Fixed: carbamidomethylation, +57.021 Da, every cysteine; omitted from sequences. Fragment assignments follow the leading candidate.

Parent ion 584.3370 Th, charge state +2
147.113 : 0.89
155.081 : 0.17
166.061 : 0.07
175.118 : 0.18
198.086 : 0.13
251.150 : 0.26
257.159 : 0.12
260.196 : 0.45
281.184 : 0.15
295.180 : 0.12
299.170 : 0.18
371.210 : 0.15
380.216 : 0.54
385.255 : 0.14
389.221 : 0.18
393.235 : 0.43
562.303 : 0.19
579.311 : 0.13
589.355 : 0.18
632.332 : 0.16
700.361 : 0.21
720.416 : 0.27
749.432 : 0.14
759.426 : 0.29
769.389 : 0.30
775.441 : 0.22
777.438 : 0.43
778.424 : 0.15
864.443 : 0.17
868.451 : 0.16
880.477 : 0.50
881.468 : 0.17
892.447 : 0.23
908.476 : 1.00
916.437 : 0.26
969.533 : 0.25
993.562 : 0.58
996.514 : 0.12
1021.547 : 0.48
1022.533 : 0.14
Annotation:
| m/z | ion |
|---|---|
| 147.113 | y1 |
| 260.196 | y2 |
| 295.180 | b5 2+ |
| 380.216 | b7-H2O 2+ |
| 389.221 | b7 2+ |
| 393.235 | b3 |
| 579.311 | y5 |
| 589.355 | b5 |
| 759.426 | b7-H2O |
| 775.441 | y7 |
| 777.438 | b7 |
| 880.477 | a8 |
| 908.476 | b8 |
| 993.562 | y9-H2O |
Candidates, best first: {"RVHPVSTMIK": "99%"}
Modifications: none
Molecular formula: C51H90N16O13S
Monoisotopic mass: 1166.6594 Da
Precursor error: +0.0 ppm
Cleavages seen: 5 of 9
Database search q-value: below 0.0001
Observed mass: 1166.659 Da
Stretches of unproven order: R1-H3, P4-V5, S6-T7

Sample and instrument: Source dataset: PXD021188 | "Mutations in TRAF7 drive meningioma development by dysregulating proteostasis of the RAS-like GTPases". The sample derives from Homo sapiens. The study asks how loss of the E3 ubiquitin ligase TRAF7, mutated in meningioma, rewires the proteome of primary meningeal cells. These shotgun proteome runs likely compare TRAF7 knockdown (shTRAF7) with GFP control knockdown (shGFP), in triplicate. Conditions of this sample: material: primary meningeal cells; extract: tryptic digest, total proteome. Digested with trypsin. What were the spectra measured on? Q Exactive HF.